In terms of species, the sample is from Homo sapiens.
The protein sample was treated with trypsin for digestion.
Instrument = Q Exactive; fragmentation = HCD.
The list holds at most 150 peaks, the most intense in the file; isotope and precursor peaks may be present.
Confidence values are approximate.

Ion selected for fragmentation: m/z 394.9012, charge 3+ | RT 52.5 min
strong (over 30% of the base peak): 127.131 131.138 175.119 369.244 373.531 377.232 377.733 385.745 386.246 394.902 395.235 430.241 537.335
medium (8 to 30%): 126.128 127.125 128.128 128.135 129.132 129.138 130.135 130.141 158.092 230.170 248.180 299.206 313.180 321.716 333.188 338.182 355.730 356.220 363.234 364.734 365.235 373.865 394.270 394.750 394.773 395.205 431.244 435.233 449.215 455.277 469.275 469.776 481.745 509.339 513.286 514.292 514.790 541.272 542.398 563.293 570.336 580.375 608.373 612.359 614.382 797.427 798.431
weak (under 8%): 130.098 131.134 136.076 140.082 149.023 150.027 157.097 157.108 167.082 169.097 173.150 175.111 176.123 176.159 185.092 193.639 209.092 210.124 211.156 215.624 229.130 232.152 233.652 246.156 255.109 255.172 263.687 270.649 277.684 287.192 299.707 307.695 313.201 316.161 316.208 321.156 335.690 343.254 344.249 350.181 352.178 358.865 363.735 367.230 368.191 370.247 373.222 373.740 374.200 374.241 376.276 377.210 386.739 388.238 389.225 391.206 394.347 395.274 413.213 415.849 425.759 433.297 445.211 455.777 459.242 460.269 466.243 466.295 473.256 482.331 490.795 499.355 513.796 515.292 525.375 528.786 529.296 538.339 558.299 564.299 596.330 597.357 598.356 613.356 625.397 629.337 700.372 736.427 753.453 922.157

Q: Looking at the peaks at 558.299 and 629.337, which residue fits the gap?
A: The spacing of 71.038 matches alanine (A), whose residue mass is 71.037.

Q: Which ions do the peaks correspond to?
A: [(126.128, "reporter"), (127.125, "reporter"), (127.131, "reporter"), (128.128, "reporter"), (128.135, "reporter"), (129.132, "reporter"), (129.138, "reporter"), (130.135, "reporter"), (130.141, "reporter"), (131.134, "reporter"), (131.138, "reporter"), (157.097, "internal PS-CO"), (157.108, "y1-H2O"), (158.092, "y1-NH3"), (167.082, "internal PS-H2O"), (169.097, "internal PA"), (175.119, "y1"), (176.123, "y1 13C"), (185.092, "internal PS"), (193.639, "b1++"), (215.624, "y4++"), (229.130, "y2-NH3"), (230.170, "cleaved tag"), (233.652, "b2-NH3++"), (246.156, "y2"), (270.649, "y5-H2O++"), (277.684, "b3++"), (313.201, "b4++"), (316.161, "y3-NH3"), (333.188, "y3"), (368.191, "internal PAAQ"), (377.232, "b5++"), (377.733, "b5++ 13C"), (389.225, "prec-NH3+++"), (394.902, "prec+++"), (395.235, "prec+++ 13C"), (413.213, "y4-NH3"), (425.759, "b6++"), (430.241, "y4"), (431.244, "y4 13C"), (460.269, "b7-H2O++"), (466.295, "b2-NH3"), (469.275, "b7++"), (469.776, "b7++ 13C"), (537.335, "b3-NH3"), (538.339, "b3-NH3 13C"), (541.272, "y5-NH3"), (558.299, "y5"), (608.373, "b4-NH3"), (625.397, "b4"), (629.337, "y6"), (700.372, "y7"), (736.427, "b5-NH3"), (753.453, "b5"), (797.427, "y8"), (798.431, "y8 13C")]

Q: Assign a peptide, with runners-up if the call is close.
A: {"(+229.16)-RPAAQPSAR": 0.99}

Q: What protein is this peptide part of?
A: Mitochondrial carrier homolog 1 (MTCH1, Q9NZJ7), residues 55 to 63.

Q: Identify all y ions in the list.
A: y1, y2, y3, y4, y5, y6, y7 and y8.

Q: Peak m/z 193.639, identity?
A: m/z 193.639 is due to b1++, that is, the first residue (R), charge 2+.

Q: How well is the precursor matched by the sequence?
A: That is an error of -1.2 ppm, since the calculated m/z is 394.9017.